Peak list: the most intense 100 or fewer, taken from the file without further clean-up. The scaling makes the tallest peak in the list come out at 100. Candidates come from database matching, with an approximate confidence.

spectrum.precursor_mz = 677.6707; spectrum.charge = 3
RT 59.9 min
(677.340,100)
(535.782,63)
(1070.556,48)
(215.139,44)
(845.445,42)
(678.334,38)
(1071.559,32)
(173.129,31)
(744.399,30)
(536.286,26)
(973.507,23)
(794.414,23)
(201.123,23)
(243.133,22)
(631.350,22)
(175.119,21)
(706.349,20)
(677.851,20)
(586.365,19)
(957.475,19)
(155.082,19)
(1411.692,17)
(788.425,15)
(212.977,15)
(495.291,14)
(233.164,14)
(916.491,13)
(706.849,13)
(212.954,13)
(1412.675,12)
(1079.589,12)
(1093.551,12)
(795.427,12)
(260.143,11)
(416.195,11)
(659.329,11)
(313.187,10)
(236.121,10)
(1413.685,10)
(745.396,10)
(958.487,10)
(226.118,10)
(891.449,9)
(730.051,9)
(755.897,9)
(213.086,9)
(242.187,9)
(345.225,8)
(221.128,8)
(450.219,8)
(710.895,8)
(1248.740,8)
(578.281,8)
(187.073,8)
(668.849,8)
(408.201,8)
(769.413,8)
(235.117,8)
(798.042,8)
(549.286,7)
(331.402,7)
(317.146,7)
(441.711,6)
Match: C[Propionamide]IGAIAMTEPGAGSDLQGIR
How sure: 90%
Modified residues: propionamide on C1; Monoisotopic mass: 2029.9925 Da; Mass error: -1.1 ppm; Explained intensity: 32%; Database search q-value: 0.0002; Precursor neutral mass: 2029.990 Da; Residues the ladder does not order: C1-A4, I5-E9, S14-D15, L16-Q17, G18-I19
Peak labels: 175.119 [y1], 226.118 [internal PGA], 260.143 [a2], 313.187 [internal GAIA], 345.225 [y3], 416.195 [b4], 535.782 [y11²⁺], 536.286 [y11²⁺+i], 586.365 [y5], 788.425 [y7], 845.445 [y8], 916.491 [y9], 973.507 [y10], 1070.556 [y11], 1071.559 [y11+i]

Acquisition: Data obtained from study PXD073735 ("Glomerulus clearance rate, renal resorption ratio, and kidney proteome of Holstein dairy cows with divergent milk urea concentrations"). This sample is of Bos taurus origin. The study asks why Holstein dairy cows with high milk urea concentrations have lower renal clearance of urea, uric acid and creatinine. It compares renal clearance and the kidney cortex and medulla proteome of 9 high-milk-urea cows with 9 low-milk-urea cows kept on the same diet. Kidney cortex and medulla powder was lysed, separated by SDS-PAGE, and each lane cut into 10 slices for in-gel trypsin digestion. Peptides were run on EASY-nLC 1200 C18 nanoLC with a Q Exactive HF Orbitrap; slice data merged per animal. Conditions of this sample: strain: German Holstein; material: kidney cortex and medulla; medium: total mixed ration, 15% crude protein. For digestion, trypsin was used. The experiment used Q Exactive HF as its mass spectrometer.